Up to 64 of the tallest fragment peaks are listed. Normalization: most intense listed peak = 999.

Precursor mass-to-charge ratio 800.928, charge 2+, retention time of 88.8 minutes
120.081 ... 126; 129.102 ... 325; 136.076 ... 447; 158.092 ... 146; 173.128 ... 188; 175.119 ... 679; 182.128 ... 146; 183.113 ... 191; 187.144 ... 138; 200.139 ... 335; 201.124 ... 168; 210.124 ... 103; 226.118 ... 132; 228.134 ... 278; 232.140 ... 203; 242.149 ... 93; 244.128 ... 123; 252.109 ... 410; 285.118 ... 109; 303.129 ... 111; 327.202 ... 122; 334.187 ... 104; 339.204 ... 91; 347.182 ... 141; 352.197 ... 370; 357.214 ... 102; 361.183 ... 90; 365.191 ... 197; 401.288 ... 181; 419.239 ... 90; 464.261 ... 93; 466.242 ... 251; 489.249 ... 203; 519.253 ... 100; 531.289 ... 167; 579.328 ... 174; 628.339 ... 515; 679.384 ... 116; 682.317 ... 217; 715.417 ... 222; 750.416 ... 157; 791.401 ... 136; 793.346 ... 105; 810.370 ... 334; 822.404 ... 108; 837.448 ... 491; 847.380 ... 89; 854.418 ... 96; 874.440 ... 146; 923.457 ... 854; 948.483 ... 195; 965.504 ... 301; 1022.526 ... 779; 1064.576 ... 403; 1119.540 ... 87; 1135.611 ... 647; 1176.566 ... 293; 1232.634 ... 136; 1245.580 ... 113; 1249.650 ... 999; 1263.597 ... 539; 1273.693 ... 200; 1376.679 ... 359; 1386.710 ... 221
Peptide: TLHNLVIQYASEGR (very strong)
Mods: none
Molecular formula: C70H113N21O22
Calculated mass: 1599.8369 Da
Share of listed intensity explained: 54%
Bond coverage: 11 of 13
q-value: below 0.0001
Residues the ladder does not order: T1-L2, A10-S11
Fragment annotation:
136.076: imm Y
158.092: y1-NH3
175.119: y1
187.144: a2
200.139: int(NL-CO)
228.134: int(NL)
232.140: y2
242.149: int(IQ)
252.109: int(HN)
327.202: int(NLV)
334.187: b3-H2O
352.197: b3
361.183: y3
365.191: int(LHN)
464.261: int(HNLV)
466.242: b4
519.253: y5
579.328: b5
682.317: y6
793.346: y7-NH3
810.370: y7
923.457: y8
1022.526: y9
1135.611: y10
1232.634: y11-NH3
1249.650: y11
1386.710: y12

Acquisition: Organism: Schistosoma mansoni. The sample: material: male posterior third (back end); time: adult, 45 days after mouse infection; sex: male. Enzyme: trypsin.